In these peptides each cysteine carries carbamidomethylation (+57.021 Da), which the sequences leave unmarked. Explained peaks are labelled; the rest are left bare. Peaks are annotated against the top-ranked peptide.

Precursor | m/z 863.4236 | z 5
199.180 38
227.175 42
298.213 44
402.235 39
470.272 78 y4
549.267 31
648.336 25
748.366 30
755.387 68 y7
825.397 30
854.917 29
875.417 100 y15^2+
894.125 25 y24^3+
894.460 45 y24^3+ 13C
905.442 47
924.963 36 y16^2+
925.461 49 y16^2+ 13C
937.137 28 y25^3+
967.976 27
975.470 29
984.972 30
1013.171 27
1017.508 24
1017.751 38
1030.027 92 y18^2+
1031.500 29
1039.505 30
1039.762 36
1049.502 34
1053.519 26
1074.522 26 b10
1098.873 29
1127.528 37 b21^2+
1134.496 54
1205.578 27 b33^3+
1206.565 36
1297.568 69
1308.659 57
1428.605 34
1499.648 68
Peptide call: TGSSLLKEEEEDGQEGSIHNLPLVTSQRPFYDGPMPTPR with an M+1 precursor - 55% / anything else - 45%

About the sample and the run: The sample is from Homo sapiens. Conditions of this sample: material: cell lysate tryptic digest; method: 1D RP UHPLC-MS/MS, 240 min gradient. The digesting enzyme was trypsin. Precursors were fragmented using HCD.